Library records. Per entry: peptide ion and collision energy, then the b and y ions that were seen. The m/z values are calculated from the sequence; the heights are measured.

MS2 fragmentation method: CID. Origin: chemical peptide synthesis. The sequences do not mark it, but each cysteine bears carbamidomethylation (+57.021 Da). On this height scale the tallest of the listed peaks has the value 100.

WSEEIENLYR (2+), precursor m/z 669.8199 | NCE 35
274.1186;11 b2+
338.1823;48 y2+
403.1612;5 b3+
451.2664;18 y3+
532.2038;21 b4+
533.2642;12 y8++
565.3093;44 y4+
645.2878;24 b5+
694.3519;100 y5+
774.3304;12 b6+
807.4359;57 y6+
888.3734;5 b7+
936.4785;43 y7+
1001.4575;14 b8+
1065.5211;63 y8+
1152.5531;22 y9+
1164.5208;9 b9+

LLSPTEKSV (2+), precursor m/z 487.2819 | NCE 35
205.1183;3 y2+
227.1754;38 b2+
314.2074;25 b3+
330.6818;4 y6++
333.2133;1 y3+
374.1978;24 y7++
411.2602;2 b4+
428.7424;8 b8++
430.7398;9 y8++
462.2558;2 y4+
563.3035;2 y5+
641.3505;2 b6+
660.3563;35 y6+
747.3883;100 y7+
769.4454;2 b7+
856.4775;3 b8+

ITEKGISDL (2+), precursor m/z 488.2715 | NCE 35
215.1390;33 b2+
247.1288;29 y2+
316.6843;3 y6++
334.1609;19 y3+
344.1816;4 b3+
365.2107;11 b7++
381.2056;5 y7++
422.7242;72 b8++
431.7295;21 y8++
447.2449;6 y4+
472.2766;21 b4+
504.2664;8 y5+
529.2980;2 b5+
632.3614;15 y6+
642.3821;49 b6+
729.4141;38 b7+
761.4039;100 y7+
844.4411;44 b8+
862.4517;30 y8+

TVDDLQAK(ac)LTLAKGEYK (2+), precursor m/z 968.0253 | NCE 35
310.1761;15 y2+
431.1772;10 b4+
439.2187;8 y3+
455.2556;2 y8++
457.2349;6 b8++
496.2402;31 y4+
511.7977;5 y9++
513.7769;4 b9++
544.2613;11 b5+
564.3008;3 b10++
596.8505;7 y10++
620.8428;4 b11++
624.3351;27 y5+
632.3690;12 y11++
656.3614;4 b12++
672.3199;10 b6+
695.3723;44 y6+
696.3983;12 y12++
720.4089;4 b13++
743.3570;15 b7+
748.9196;4 b14++
752.9403;34 y13++
808.4564;37 y7+
810.4538;34 y14++
813.4409;4 b15++
867.9673;40 y15++
894.9725;8 b16++
909.5040;100 y8+
913.4625;15 b8+
917.5015;15 y16++
1022.5881;65 y9+
1026.5466;17 b9+
1127.5942;8 b10+
1192.6936;54 y10+
1240.6783;6 b11+
1263.7307;79 y11+
1311.7155;4 b12+
1391.7893;33 y12+
1439.8104;2 b13+
1496.8319;3 b14+
1504.8734;5 y13+
1625.8745;34 b15+
1734.9272;4 y15+
1788.9379;7 b16+

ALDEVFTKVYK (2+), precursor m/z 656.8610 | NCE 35
300.1554;14 b3+
310.1761;18 y2+
393.2314;2 y6++
409.2445;15 y3+
429.1980;14 b4+
442.7657;7 y7++
507.2870;19 y8++
528.2664;10 b5+
537.3395;12 y4+
564.8004;78 y9++
621.3425;16 y10++
638.3872;30 y5+
675.3348;3 b6+
776.3825;5 b7+
785.4556;100 y6+
884.5240;41 y7+
904.4775;6 b8+
1003.5459;26 b9+
1013.5666;16 y8+
1128.5935;38 y9+
1166.6093;16 b10+

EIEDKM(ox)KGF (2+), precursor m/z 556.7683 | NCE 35
166.0863;9 y1+
223.1077;41 y2+
243.1339;27 b2+
313.6702;18 y5++
351.2027;27 y3+
371.1836;45 y6++
372.1765;9 b3+
435.7049;59 y7++
445.7180;9 b7++
474.2288;86 b8++
487.2035;18 b4+
492.2469;86 y8++
498.2381;27 y4+
615.2985;9 b5+
626.3331;73 y5+
741.3600;64 y6+
762.3339;9 b6+
870.4026;100 y7+
890.4288;23 b7+
947.4503;5 b8+

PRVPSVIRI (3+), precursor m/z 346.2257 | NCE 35
201.1472;9 y3++
225.6448;7 b4++
250.6814;11 y4++
254.1611;7 b2+
269.1608;43 b5++
288.2030;14 y2+
318.6950;20 b6++
353.2296;11 b3+
392.2580;5 y7++
401.2871;100 y3+
453.2876;9 b8++
470.3085;7 y8++
500.3555;32 y4+
537.3143;32 b5+
587.3875;9 y5+
636.3828;7 b6+

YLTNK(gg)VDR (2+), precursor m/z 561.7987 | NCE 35
175.1190;8 y1+
277.1547;23 b2+
290.1459;11 y2+
373.2012;1 y5++
378.2024;8 b3+
389.2143;22 y3+
423.7250;48 y6++
480.2671;14 y7++
492.2453;2 b4+
631.3522;13 y4+
734.3832;10 b5+
745.3951;25 y5+
833.4516;9 b6+
846.4428;100 y6+
948.4785;10 b7+
959.5269;3 y7+